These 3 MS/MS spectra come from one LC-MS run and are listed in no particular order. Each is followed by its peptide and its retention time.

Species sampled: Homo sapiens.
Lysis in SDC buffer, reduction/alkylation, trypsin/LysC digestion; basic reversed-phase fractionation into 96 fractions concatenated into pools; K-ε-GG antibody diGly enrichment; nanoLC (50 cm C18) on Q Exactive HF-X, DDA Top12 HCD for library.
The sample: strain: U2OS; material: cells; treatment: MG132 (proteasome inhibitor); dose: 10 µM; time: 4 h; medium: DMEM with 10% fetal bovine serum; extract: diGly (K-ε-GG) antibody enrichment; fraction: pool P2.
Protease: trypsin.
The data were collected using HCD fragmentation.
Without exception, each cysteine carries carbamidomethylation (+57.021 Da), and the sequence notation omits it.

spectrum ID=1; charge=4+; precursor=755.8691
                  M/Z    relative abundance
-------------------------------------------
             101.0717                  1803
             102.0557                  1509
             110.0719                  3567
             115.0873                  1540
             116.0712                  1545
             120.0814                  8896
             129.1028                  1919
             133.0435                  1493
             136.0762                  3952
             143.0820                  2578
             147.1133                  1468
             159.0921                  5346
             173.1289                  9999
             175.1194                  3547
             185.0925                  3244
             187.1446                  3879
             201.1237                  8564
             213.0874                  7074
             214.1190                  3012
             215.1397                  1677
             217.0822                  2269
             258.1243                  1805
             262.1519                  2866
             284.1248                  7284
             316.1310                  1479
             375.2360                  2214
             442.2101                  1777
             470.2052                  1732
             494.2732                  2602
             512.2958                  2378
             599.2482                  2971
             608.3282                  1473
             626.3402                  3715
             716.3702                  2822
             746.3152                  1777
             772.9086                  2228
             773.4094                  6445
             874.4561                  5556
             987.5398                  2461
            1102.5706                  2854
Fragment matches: a2 = 173.1289, immonium F = 120.0814, b2 = 201.1237, internal PDA = 284.1248, internal PD = 213.0874, y6 = 773.4094, y7 = 874.4561, immonium W = 159.0921, internal LT-CO = 187.1446, y5 = 626.3402, immonium H = 110.0719, y1 = 175.1194, internal SP = 185.0925, internal PDAWE = 599.2482, y2 = 262.1519, y9 = 1102.5706, y12 2+ = 716.3702, y8 2+ = 494.2732, y8 = 987.5398, y4 = 512.2958, internal SE = 217.0822, y13 2+ = 772.9086, y3 = 375.2360, internal AW = 258.1243, immonium Q = 101.0717, internal PDAWEF = 746.3152, internal PDAW = 470.2052, internal LT = 215.1397, immonium E = 102.0557, immonium C(cam) = 133.0435, internal WE = 316.1310, y10 2+ = 608.3282
What it could be:
1. ISPDAWEFCQK(gg)LSELDLTFNHLSR | 99%
Recorded at 94.0 min

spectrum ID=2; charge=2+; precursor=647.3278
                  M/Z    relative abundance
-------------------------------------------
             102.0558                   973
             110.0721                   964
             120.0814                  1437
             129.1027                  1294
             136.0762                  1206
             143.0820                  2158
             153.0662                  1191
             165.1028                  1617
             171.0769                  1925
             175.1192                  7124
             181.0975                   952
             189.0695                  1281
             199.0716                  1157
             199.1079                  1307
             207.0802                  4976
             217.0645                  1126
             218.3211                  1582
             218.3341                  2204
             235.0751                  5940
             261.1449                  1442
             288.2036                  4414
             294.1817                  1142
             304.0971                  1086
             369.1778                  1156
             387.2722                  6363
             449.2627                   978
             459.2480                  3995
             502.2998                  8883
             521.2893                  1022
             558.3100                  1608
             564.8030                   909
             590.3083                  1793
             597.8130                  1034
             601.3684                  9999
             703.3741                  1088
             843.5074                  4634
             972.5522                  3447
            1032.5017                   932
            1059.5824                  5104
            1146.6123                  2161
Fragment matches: y5 = 601.3684, y4 = 502.2998, y1 = 175.1192, y3 = 387.2722, b2 = 235.0751, y8 = 1059.5824, a2 = 207.0802, y6 = 843.5074, y2 = 288.2036, y7 = 972.5522, y9 = 1146.6123, b2-CH4SO = 171.0769, b2-H2O = 217.0645, b3-H2O = 304.0971, y8-H2O 2+ = 521.2893, immonium E = 102.0558, y9-H2O 2+ = 564.8030
What it could be:
1. M(ox)SSEK(gg)VDVLR | 99%
Recorded at 29.7 min

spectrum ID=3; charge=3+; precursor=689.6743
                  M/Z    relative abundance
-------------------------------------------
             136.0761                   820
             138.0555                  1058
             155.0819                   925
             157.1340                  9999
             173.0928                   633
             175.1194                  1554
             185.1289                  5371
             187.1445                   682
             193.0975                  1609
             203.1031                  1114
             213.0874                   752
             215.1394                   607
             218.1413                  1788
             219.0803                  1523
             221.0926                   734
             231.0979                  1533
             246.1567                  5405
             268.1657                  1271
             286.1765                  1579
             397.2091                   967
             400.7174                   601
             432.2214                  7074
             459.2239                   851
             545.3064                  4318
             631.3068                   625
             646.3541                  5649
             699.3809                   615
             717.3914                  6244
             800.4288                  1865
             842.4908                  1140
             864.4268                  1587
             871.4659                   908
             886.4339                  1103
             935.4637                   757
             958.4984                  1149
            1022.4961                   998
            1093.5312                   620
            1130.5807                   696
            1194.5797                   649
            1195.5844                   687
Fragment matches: a2 = 157.1340, y4 = 432.2214, y7 = 717.3914, y6 = 646.3541, y2 = 246.1567, b2 = 185.1289, y5 = 545.3064, y8-CH4SO = 800.4288, y8 = 864.4268, b3 = 286.1765, y1 = 175.1194, internal TE = 231.0979, internal AM(ox) = 219.0803, b3-H2O = 268.1657, y10-CH4SO = 958.4984, internal TE-CO = 203.1031, y10 = 1022.4961, b4-H2O = 397.2091, internal TA-H2O = 155.0819, y9-CH4SO = 871.4659, internal ESK(gg) = 459.2239, y9 = 935.4637, internal TE-H2O = 213.0874, y12-CH4SO = 1130.5807, y12 M+1 = 1195.5844, internal LT-CO = 187.1445, y12 = 1194.5797, internal TA = 173.0928, y11 = 1093.5312, y7-H2O = 699.3809, internal LT = 215.1394
What it could be:
1. ALTESK(gg)ETASAM(ox)ATLGEAR | 99%
Recorded at 42.4 min